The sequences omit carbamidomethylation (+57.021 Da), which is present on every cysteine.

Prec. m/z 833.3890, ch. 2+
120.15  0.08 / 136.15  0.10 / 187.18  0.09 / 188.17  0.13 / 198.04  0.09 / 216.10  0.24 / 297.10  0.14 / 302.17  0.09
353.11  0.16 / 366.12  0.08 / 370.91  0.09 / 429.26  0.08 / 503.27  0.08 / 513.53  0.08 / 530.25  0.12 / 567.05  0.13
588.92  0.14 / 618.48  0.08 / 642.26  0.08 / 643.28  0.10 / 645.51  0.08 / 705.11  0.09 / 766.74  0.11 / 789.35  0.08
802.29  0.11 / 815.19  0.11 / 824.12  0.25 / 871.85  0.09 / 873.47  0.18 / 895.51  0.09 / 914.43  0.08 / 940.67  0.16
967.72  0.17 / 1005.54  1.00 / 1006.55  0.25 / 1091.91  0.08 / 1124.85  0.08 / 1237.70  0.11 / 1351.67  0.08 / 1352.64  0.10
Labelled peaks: y9 (1005.54); y9++ (503.27); y11 +TM (1237.70); y12 +N (1351.67); b2 +NT (216.10); b4 +VN (429.26); b5 +T (530.25); b2-H2O (198.04); b3-H2O (297.10); b6-H2O (643.28); a2 (188.17); immonium F (120.15); y9 M+1 (1006.55)
Candidates, best first:
1. NTVNTMPPATMDAFR, 90%
Formula: C70H112N20O23S2; Explained intensity: 46%; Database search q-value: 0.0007; Protein: Transaldolase (tal, A0AAX3WE21); Protein positions: 288-302; Precursor neutral mass: 1664.763 Da; Order taken from the database: N1-T2, P7-R15

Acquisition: The specimen is from Methylorubrum extorquens PA1. For digestion, trypsin was used. Mass spectrometer Orbitrap Fusion, fragmentation HCD. Fragments were measured at unit resolution, so match them within 0.5 m/z.